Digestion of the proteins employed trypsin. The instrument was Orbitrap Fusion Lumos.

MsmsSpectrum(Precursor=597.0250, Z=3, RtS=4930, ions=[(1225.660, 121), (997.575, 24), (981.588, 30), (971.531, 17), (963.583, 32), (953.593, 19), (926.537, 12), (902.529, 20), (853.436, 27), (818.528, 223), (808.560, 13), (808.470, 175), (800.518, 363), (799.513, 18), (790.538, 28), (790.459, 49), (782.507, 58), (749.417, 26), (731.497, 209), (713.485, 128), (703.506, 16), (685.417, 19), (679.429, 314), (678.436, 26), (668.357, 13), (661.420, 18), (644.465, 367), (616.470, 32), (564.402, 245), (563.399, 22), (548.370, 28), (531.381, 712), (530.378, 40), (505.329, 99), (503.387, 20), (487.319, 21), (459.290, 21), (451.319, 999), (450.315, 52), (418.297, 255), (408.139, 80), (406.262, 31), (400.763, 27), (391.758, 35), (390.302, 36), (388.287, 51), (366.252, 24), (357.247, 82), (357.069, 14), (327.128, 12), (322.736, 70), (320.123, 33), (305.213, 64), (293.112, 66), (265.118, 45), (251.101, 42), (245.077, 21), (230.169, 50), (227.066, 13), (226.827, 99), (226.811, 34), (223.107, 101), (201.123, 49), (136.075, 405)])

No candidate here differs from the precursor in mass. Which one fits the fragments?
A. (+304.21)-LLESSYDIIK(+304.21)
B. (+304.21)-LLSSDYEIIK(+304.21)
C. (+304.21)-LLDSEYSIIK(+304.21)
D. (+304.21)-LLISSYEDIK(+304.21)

(+304.21)-LLISSYEDIK(+304.21), listed as D. Ion types: b and y; matched: 5 for A, 5 for B, 5 for C and 12 for D.

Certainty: 99%
Annotation: 451.319 = y1+, 531.381 = b2+, 136.075 = imm(Y), 644.465 = b3+, 800.518 = b5-H2O+, 679.429 = y3+, 418.297 = b1+, 564.402 = y2+, 818.528 = b5+, 731.497 = b4+, 808.470 = y4+, 713.485 = b4-H2O+, 1225.660 = b8+, 223.107 = SY-CO internal, 408.139 = YED internal, 293.112 = YE internal, 305.213 = tag ion, 201.123 = IS internal, 790.459 = y4-H2O+, 265.118 = YE-CO internal, 251.101 = SY internal, 390.302 = a1+, 963.583 = b6-H2O+, 616.470 = a3+, 981.588 = b6+, 790.538 = a5+, 245.077 = ED internal, 503.387 = a2+, 953.593 = a6+, 661.420 = y3-H2O+, 971.531 = y5+, 703.506 = a4+, 227.066 = ED-H2O internal